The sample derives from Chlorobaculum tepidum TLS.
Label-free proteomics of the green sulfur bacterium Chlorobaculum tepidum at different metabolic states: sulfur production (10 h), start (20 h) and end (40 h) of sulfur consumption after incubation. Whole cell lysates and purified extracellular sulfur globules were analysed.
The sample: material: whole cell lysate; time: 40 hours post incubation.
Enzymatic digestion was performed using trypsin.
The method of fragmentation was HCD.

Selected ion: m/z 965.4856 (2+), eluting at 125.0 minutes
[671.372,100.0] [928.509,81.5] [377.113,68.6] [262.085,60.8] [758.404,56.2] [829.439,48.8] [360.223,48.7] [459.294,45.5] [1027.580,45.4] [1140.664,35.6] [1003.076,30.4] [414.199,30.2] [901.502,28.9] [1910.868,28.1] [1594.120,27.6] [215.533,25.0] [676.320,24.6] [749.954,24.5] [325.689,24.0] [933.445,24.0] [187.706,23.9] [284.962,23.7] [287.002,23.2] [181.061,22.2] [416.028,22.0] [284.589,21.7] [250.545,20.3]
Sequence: NM[Oxidation]DIADNLVVASPDVGGVK
Confidence in the match: 0.99
Chemical formula: C81H136N22O30S
Error: +2.7 ppm
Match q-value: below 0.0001
Protein: Ribose-phosphate pyrophosphokinase (prs, Q8KCQ2)
Protein positions: 157-175
Organism: Chlorobaculum tepidum
Order taken from the database: N1-M2, I4-N7, P13-D14, G16-K19
Interpreted peaks:
y4	360.223
y5 +V	459.294
y7 +PD	671.372
y8 +S	758.404
y9 +A	829.439
y10 +V	928.509
y11 +V	1027.580
y12 +L	1140.664
b2 +NM[Oxidation]	262.085
b3 +D	377.113
int IADN	414.199